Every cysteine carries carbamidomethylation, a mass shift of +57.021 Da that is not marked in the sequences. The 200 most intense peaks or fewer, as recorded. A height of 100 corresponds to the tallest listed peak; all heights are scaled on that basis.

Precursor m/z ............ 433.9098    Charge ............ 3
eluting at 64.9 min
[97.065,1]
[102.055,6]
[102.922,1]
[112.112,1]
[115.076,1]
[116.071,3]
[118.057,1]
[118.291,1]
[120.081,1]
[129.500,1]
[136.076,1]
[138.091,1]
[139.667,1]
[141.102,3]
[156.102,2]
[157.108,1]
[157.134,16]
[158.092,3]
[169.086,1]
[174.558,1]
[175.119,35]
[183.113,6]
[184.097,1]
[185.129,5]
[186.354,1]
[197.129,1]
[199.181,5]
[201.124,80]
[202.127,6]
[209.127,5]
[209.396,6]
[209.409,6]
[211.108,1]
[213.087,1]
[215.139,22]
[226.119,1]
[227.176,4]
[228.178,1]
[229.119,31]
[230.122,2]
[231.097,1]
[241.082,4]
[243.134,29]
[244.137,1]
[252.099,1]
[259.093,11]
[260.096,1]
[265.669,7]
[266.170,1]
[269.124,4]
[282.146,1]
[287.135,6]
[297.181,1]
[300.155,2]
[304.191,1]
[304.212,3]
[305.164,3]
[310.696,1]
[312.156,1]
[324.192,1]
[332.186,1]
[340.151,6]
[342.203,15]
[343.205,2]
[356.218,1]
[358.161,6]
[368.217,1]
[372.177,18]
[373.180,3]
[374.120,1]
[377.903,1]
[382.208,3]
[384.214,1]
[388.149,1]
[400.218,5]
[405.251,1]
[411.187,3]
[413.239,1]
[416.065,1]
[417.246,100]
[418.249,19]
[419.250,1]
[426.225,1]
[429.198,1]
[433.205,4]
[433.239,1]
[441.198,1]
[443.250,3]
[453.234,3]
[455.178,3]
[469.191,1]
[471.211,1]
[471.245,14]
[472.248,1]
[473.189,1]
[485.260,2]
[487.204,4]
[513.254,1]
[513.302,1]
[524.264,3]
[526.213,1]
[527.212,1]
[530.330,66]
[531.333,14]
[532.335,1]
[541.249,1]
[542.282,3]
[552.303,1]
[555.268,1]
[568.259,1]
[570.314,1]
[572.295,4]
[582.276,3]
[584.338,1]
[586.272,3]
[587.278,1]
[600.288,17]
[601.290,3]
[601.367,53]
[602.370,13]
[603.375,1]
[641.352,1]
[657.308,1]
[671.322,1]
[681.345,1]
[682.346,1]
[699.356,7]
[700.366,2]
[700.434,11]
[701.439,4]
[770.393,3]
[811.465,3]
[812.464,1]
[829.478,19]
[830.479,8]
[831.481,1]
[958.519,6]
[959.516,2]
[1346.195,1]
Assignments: 102.055 -> imm E; 157.108 -> y1-H2O; 157.134 -> internal-AI-CO; 158.092 -> y1-NH3; 175.119 -> y1; 185.129 -> internal-AI; 199.181 -> internal-LL-CO; 201.124 -> a2; 202.127 -> a2 M+1; 209.127 -> y3 2+; 211.108 -> b2-H2O; 215.139 -> internal-LE-CO; 227.176 -> internal-LL; 228.178 -> internal-LL M+1; 229.119 -> b2; 230.122 -> b2 M+1; 231.097 -> internal-EE-CO; 241.082 -> internal-EE-H2O; 243.134 -> internal-LE; 244.137 -> internal-LE M+1; 259.093 -> internal-EE; 260.096 -> internal-EE M+1; 265.669 -> y4 2+; 266.170 -> y4 2+ M+1; 282.146 -> internal-EVA-H2O; 287.135 -> y2-NH3; 300.155 -> internal-EVA; 324.192 -> b3-H2O; 340.151 -> internal-EEV-H2O; 342.203 -> b3; 343.205 -> b3 M+1; 356.218 -> internal-LLE; 358.161 -> internal-EEV; 372.177 -> internal-LEE; 373.180 -> internal-LEE M+1; 400.218 -> y3-NH3; 413.239 -> internal-EVAI; 417.246 -> y3; 418.249 -> y3 M+1; 419.250 -> y3 M+2; 429.198 -> internal-EEVA; 443.250 -> a4; 453.234 -> b4-H2O; 471.245 -> b4; 472.248 -> b4 M+1; 485.260 -> internal-LLEE; 513.302 -> y4-NH3; 530.330 -> y4; 531.333 -> y4 M+1; 532.335 -> y4 M+2; 572.295 -> a5; 582.276 -> b5-H2O; 584.338 -> y5-NH3; 600.288 -> b5; 601.290 -> b5 M+1; 601.367 -> y5; 602.370 -> y5 M+1; 603.375 -> y5 M+2; 681.345 -> b6-H2O; 699.356 -> b6; 700.366 -> b6 M+1; 700.434 -> y6; 701.439 -> y6 M+1; 770.393 -> b7; 811.465 -> y7-H2O; 812.464 -> y7-H2O M+1; 829.478 -> y7; 830.479 -> y7 M+1; 831.481 -> y7 M+2; 958.519 -> y8; 959.516 -> y8 M+1
Leading candidate: DLLEEVAILER 99%
Modifications: none
Molecular formula: C57H98N14O20
Intensity explained: 88%
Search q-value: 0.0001
Precursor neutral mass: 1298.708 Da
Order not shown by the fragments: D1-L2, L9-E10

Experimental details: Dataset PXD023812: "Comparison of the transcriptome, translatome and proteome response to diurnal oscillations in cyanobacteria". Sample: Synechocystis sp. PCC 6803 substr. GT-I. Sample conditions: strain: PCC 6803 substrain GT-I; material: cells; medium: BG-11; setting: turbidostat photobioreactor, artificial day-night light regime, 7% CO2. The peptides result from digestion with trypsin. The spectra come from Q Exactive HF, and fragmentation was by HCD.